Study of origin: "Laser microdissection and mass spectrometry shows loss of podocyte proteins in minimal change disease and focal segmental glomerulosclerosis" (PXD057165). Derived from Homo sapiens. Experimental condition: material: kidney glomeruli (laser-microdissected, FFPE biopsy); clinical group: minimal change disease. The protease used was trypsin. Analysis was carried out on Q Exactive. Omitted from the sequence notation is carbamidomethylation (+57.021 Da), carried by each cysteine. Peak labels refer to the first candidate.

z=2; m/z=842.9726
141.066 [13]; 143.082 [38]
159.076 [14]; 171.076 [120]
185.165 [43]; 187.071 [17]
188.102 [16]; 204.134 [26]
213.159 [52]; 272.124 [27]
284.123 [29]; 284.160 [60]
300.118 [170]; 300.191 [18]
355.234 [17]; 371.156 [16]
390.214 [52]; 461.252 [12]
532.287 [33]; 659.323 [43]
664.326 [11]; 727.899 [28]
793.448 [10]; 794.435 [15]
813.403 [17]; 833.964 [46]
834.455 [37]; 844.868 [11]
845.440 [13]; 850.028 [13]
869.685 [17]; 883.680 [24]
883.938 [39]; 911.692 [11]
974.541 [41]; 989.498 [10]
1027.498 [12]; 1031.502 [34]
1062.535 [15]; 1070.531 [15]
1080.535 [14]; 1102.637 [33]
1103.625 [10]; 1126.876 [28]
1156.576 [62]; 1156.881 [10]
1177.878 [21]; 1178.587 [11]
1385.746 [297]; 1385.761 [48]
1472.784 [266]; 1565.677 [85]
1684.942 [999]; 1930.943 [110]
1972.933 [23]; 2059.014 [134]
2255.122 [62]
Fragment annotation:
204.134	y2
390.214	y3
461.252	y4
532.287	y5
974.541	y9
1102.637	y10
1385.761	y13
1472.784	y14
213.159	b2
300.191	b3
794.435	b8-H2O
185.165	a2
833.964	parent-H2O^2+
834.455	parent-NH3^2+
1684.942	parent
284.123	internal-PAD
371.156	internal-SPAD
Proposed peptides:
1. VLSPADKTNVKAAWGK, probability 0.99
Calculated monoisotopic mass: 1683.9308 Da | Precursor mass error: -0.1 ppm | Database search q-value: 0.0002 | Protein: Hemoglobin subunit alpha (HBA1, P69905) | Residues: 2-17 | Protein's organism: Homo sapiens | Order taken from the database: V1-L2, P4-D6, T8-K11, G15-K16